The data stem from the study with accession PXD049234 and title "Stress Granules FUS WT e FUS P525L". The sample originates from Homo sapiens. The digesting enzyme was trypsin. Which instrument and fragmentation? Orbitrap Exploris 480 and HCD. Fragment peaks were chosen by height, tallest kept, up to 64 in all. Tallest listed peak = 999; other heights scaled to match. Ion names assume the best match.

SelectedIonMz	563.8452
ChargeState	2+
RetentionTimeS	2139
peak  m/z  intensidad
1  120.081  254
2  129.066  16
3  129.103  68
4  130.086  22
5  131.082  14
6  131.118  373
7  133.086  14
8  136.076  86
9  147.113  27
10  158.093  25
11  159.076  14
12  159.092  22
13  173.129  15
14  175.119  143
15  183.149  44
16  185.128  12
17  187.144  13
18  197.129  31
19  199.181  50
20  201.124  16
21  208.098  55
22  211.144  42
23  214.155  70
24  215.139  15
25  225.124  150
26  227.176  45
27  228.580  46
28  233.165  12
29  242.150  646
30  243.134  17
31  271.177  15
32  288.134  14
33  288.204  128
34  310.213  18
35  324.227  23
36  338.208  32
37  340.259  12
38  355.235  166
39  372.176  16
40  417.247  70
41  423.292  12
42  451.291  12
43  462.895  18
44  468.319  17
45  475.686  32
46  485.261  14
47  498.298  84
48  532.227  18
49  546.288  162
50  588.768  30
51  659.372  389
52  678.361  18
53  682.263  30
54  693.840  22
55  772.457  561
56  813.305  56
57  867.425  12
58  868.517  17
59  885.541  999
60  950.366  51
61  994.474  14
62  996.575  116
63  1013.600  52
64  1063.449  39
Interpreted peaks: 175.119 (y(1) +R), 288.204 (y(2) +L), 417.247 (y(3) +E), 546.288 (y(4) +E), 659.372 (y(5) +L), 772.457 (y(6) +L), 885.541 (y(7) +L), 1013.600 (y(8) +Q), 242.150 (b(2) +LQ), 355.235 (b(3) +L), 468.319 (b(4) +L), 158.093 (y(1)-NH3), 271.177 (y(2)-NH3), 868.517 (y(7)-NH3), 996.575 (y(8)-NH3), 498.298 (y(8)-H2O^2), 225.124 (b(2)-NH3), 338.208 (b(3)-NH3), 451.291 (b(4)-NH3), 214.155 (a(2)), 199.181 (int. LL-CO), 215.139 (int. LE-CO), 227.176 (int. LL), 243.134 (int. LE), 340.259 (int. LLL), 372.176 (int. LEE), 485.261 (int. LLEE)
Interpretation: LQLLLEELR, probability 99%
Elemental formula: C51H91N13O15
Precursor error: +0.1 ppm
Cleavages seen: 8 of 8
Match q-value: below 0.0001
From protein: Centrosomal protein of 83 kDa (CEP83, Q9Y592)
Position in protein: 84-92
Observed mass: 1125.676 Da
Order not fixed by the main ion series: none